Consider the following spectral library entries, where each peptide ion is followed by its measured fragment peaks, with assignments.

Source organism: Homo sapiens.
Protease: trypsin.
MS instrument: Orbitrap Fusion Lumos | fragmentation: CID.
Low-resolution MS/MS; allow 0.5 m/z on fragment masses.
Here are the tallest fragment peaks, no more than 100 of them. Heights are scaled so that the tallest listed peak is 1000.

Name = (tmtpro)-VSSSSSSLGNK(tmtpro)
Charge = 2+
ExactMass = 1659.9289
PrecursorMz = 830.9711
质荷比	相对强度	归属
262.38	86
305.35	94
376.33	109	a(1)
377.18	45
404.41	250	b(1)
405.51	78	b(1) iso1
451.38	195	y(1)
452.56	59	y(1) iso1
491.33	84	b(2)
519.62	49
520.41	64
533.30	86
534.15	38
540.34	43
565.28	145	y(2)
566.39	69	y(2) iso1
578.64	49
579.59	44
622.45	264	y(3)
623.38	233
648.45	104	b(4)-NH3
666.08	77
700.65	38
716.00	77
718.63	39
719.40	36
735.48	110	y(4)
736.45	121
741.02	56
748.52	37
752.19	64
753.05	100
760.96	65
767.05	58
774.02	41
777.67	37
778.59	103
782.89	37
783.69	65
793.05	61
795.01	101
796.24	39
798.30	86
799.60	814
801.48	118
803.09	52
804.22	198
807.52	122
808.62	115
809.68	109
813.58	681
814.63	230
816.56	76
821.30	96
822.52	1000	y(5)
823.26	661
856.27	40
908.44	65	b(7)-H2O
909.57	139	y(6)
910.50	142
912.99	49
926.30	104
927.49	98
980.89	38
996.50	48
997.53	94
1014.49	156
1021.47	48
1022.61	167
1039.42	87
1040.50	201
1041.63	61
1083.41	62
1084.57	78
1097.62	56
1129.49	58
1143.50	91
1160.27	48
1170.54	48
1171.62	87
1211.66	238
1229.49	42
1257.59	161	y(10)
1258.85	555
1259.93	66
1357.74	76
1400.65	121
1429.87	102
1433.04	222
1484.52	49
1487.84	42
1489.75	52
1500.78	196
1501.80	409
1502.75	263
1503.64	227
1504.78	419
1505.82	396
1506.80	487
1508.04	359
Chance of being right: 99%

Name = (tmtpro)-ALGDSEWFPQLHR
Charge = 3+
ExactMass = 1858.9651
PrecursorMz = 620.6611
质荷比	相对强度	归属
325.95	215	y(5)^2
343.30	41
372.23	41
397.57	68
399.44	94	y(6)^2
430.16	58
434.45	40
435.43	80
442.83	49
446.73	106
450.42	42
451.47	390
452.55	48
471.36	94	b(2)-H2O
472.30	104
473.47	40
483.64	73
489.47	55
492.54	175	y(7)^2
499.38	217
503.39	147
508.37	193
509.42	116
510.45	81
511.31	78
523.49	50
530.65	54
532.45	245	b(7)^2
538.44	43
547.76	47
553.54	130
555.04	45
560.92	118
562.93	47
564.12	265
565.34	56
567.13	40
570.70	125
576.80	406
580.38	43
581.43	51
584.32	59
585.13	42
585.78	62
587.75	49
589.53	123
596.18	182
596.98	97
598.98	362
600.29	348	y(9)^2
601.22	128
602.53	308
603.43	102
606.01	49
608.62	105
610.23	150
611.21	145
611.88	280
613.49	66
614.65	267	precursor-H2O^3
634.09	43
636.84	72
638.51	67
639.36	68
640.33	42
645.17	144
646.39	101
650.40	894	y(5)
651.45	92	y(5) iso1
661.39	283	b(4)
677.56	1000
680.85	70
695.48	47
700.30	43
718.07	43
729.09	45
730.39	59	b(5)-H2O
732.41	99
733.26	68
738.22	103
742.43	100
748.35	86	b(5)
767.37	63
768.45	83
769.32	57
770.51	47
793.34	50
795.13	182
797.34	229	y(6)
798.44	40	y(6) iso1
843.41	108	b(12)^2
844.17	63
852.30	53
871.45	48
877.37	562	b(6)
878.42	101	b(6) iso1
983.35	61	y(7)
1063.50	162	b(7)
1210.47	85	b(8)
1211.22	65
Chance of being right: 99%

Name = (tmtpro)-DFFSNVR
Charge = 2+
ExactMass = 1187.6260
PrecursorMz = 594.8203
质荷比	相对强度	归属
175.19	70	y(1)
257.51	55
344.04	44
357.93	83
392.37	55	a(1)
401.19	72
416.25	42
420.37	633	b(1)
451.35	122
452.38	46
454.30	95
455.28	70
455.89	67
458.25	48	y(4)-NH3
470.90	45
472.79	42
481.23	43
492.78	51
496.12	111
507.83	45
516.54	51
526.79	62
527.46	41
528.17	49
528.83	72
532.25	96
533.24	55
536.18	56
539.02	51
540.28	55
544.71	74
545.54	42
547.99	47
549.48	53
554.39	69
556.59	153
559.85	56
560.94	55
562.43	106
563.92	107
565.15	96
567.43	115	b(2)
569.69	96
570.83	83
572.11	143
573.74	246
574.74	49
576.96	204
577.68	49
578.74	183
579.54	66
580.27	137
581.52	135
583.39	43
584.53	367
585.88	903	precursor-H2O^2
587.05	132
588.79	261
605.01	62
617.16	45
632.66	66
666.08	105
666.83	42
676.17	66
681.70	45
705.24	66
714.32	312	b(3)
715.45	90	b(3) iso1
720.96	52
739.10	87
740.53	61
746.19	47
769.42	1000	y(6)
770.45	142	y(6) iso1
783.46	51	b(4)-H2O
801.50	96	b(4)
811.37	119
812.27	146
813.10	56
814.27	100
834.62	62
884.55	52
915.49	264	b(5)
956.48	46
959.48	50
997.74	43
1014.42	251	b(6)
1015.46	58	b(6) iso1
1027.29	248
1027.95	135
1028.61	469
1029.57	259
1030.42	189
1031.42	470
1032.46	481
1033.39	583
1034.50	419
1035.48	52
1060.31	56
1062.39	55
Chance of being right: 98%

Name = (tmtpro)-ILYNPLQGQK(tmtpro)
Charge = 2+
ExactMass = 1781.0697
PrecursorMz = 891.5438
质荷比	相对强度	归属
305.41	69
390.45	160	a(1)
404.43	109
417.73	45
418.44	426	b(1)
420.49	95
451.44	296	y(1)
517.44	100
531.45	409	b(2)
532.47	46	b(2) iso1
579.48	57	y(2)
604.38	44
629.44	151
636.44	632	y(3)
637.50	58	y(3) iso1
661.31	70
663.47	48
666.40	50
694.46	496	b(3)
695.51	44	b(3) iso1
717.31	58
718.15	66
732.42	72
739.43	62
747.49	107	y(4)-NH3
760.47	284
764.48	226	y(4)
765.53	43	y(4) iso1
773.32	65
777.03	93
780.49	62	a(4)
784.67	48
791.42	50	b(4)-NH3
800.47	147
807.62	65
808.51	986	b(4)
809.48	179	b(4) iso1
810.46	61
820.11	53
827.53	137
835.26	49
841.81	47
842.72	60
843.36	55
845.43	67
846.56	59
847.54	54
849.73	53
852.83	56
856.08	54
859.65	113
861.16	42
863.45	163
864.66	73
868.36	76
870.18	274
873.46	248
874.70	156
877.61	101	y(5)
879.53	69
880.28	65
882.87	878	precursor-H2O^2
901.70	122
905.56	53	b(5)
956.56	41
957.66	45	y(6)-NH3
974.67	1000	y(6)
975.71	149	y(6) iso1
990.58	41
1017.42	41
1018.64	226	b(6)
1035.69	60
1064.49	83
1065.62	96
1088.85	628	y(7)
1118.60	50
1119.53	69
1146.76	371	b(7)
1147.88	67	b(7) iso1
1203.85	69	b(8)
1251.98	441	y(8)
1258.74	45
1331.73	190	b(9)
1332.75	69	b(9) iso1
1362.70	155
1363.65	54
1364.84	595	y(9)
1366.04	138
1477.92	47
1549.87	59
1552.97	81
1620.97	166
1621.96	334
1622.94	167
1623.88	128
1624.86	260
1625.87	296
1626.91	346
1627.89	282
1628.86	47
Chance of being right: 99%

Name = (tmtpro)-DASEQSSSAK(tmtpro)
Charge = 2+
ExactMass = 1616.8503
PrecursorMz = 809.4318
质荷比	相对强度	归属
305.41	43
420.35	526	b(1)
421.34	72	b(1) iso1
451.48	332	y(1)
491.37	110	b(2)
507.36	44
508.41	74
509.35	39
522.46	185	y(2)
547.42	94
578.22	114	b(3)
579.00	41
580.23	43
591.44	38
609.42	191	y(3)
610.43	34	y(3) iso1
631.45	61
644.30	33
649.32	33
657.43	51
675.33	39
689.32	36	b(4)-H2O
690.52	114
693.22	49
694.72	60
696.38	211	y(4)
702.38	67
707.41	291	b(4)
708.43	80	b(4) iso1
718.38	34
733.52	37
736.82	47
743.36	416
744.32	65
745.38	817
746.44	44
747.47	41
750.56	36
755.62	89
758.30	41
759.50	66
764.23	155
765.38	67
768.73	51
772.52	47
773.64	249
776.30	110
777.43	154
778.14	61
779.31	146
781.20	49
782.38	309
783.42	361	y(5)
784.47	50	y(5) iso1
785.37	113
786.42	100
787.66	81
788.49	69
791.41	1000
792.50	396
793.61	54
794.52	85
795.95	41
797.47	70
799.78	39
800.62	939	precursor-H2O^2
835.41	256	b(5)
893.63	36	y(6)-H2O
894.53	97	y(6)-NH3 or a(6)
904.45	50	b(6)-H2O
911.48	162	y(6)
922.43	125	b(6)
923.27	41	b(6) iso1
981.53	34	a(7)
991.51	63	b(7)-H2O
1009.55	102	b(7)
1040.61	169	y(7)
1078.54	87	b(8)-H2O
1096.53	132	b(8)
1127.80	231	y(8)
1149.48	136	b(9)-H2O
1150.40	51	b(9)-H2O iso1
1167.58	236	b(9)
1198.91	599	y(9)
1313.87	130
1385.66	59
1386.72	38
1388.75	128
1443.75	39
1444.65	55
1445.80	43
1456.78	187
1457.74	496
1458.73	230
1459.90	179
1460.81	333
1461.77	394
1462.76	417
1463.79	416
1464.93	55
Chance of being right: 99%

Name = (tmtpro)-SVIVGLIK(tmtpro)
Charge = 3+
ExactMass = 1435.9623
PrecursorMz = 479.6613
质荷比	相对强度	归属
282.86	43	y(2)^2
339.50	33	y(3)^2
352.59	16
367.95	49	y(4)^2
381.01	76	b(5)^2
388.40	38
397.18	16
410.35	26
418.45	38
436.57	24
437.46	961	b(6)^2
438.41	25
443.97	19
450.25	33
451.34	716	y(1)
452.46	117	y(1) iso1
461.96	95
463.37	14
464.38	10
465.85	13
468.50	15
470.11	15
470.75	38
473.74	70
489.02	40
493.14	21
493.98	1000	b(7)^2
503.49	13
540.36	17
541.29	19
548.25	25
564.45	275	y(2)
565.47	33	y(2) iso1
580.57	14
596.15	24
597.21	10
604.41	18
703.55	49	b(4)
734.57	12	y(4)
760.73	129
873.60	82	b(6)
874.65	13	b(6) iso1
Chance of being right: 99%